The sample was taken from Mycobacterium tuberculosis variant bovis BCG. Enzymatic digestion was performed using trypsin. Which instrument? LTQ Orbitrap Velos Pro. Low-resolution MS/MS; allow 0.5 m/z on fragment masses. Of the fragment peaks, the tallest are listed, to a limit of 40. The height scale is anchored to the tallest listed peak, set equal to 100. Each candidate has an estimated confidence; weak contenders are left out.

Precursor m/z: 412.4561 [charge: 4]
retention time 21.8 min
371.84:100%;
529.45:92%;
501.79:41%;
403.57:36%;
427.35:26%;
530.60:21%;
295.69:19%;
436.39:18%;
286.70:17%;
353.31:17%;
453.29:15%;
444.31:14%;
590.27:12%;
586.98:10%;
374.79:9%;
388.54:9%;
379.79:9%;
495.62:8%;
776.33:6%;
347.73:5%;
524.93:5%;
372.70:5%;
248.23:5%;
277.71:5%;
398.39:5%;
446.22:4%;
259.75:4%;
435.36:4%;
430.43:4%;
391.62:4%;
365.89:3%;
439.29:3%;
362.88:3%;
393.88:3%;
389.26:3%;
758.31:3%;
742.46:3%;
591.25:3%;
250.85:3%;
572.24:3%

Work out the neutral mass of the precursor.
Multiplying (m/z − 1.00728) by 4 gives a neutral mass of 1645.795 Da.

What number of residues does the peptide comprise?
The peptide is 15 residues long.

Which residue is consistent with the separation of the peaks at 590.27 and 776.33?
The distance between the peaks is 186.06, which fits the residue mass of tryptophan (W), 186.08.

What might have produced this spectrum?
GSKDSDWEPVKEAAK 99%

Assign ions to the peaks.
* 295.69 = b6++
* 353.31 = y9+++
* 371.84 = y7++
* 379.79 = b7-H2O++
* 388.54 = b7++
* 427.35 = y8-H2O++
* 436.39 = y8++
* 444.31 = b8-H2O++
* 453.29 = b8++
* 501.79 = b9++ or y13+++
* 529.45 = y9++
* 572.24 = b6-H2O
* 586.98 = y10++
* 590.27 = b6
* 591.25 = b6 isotope
* 742.46 = y7
* 758.31 = b7-H2O
* 776.33 = b7

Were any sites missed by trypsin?
Missed sites: 2, after K3 and K11.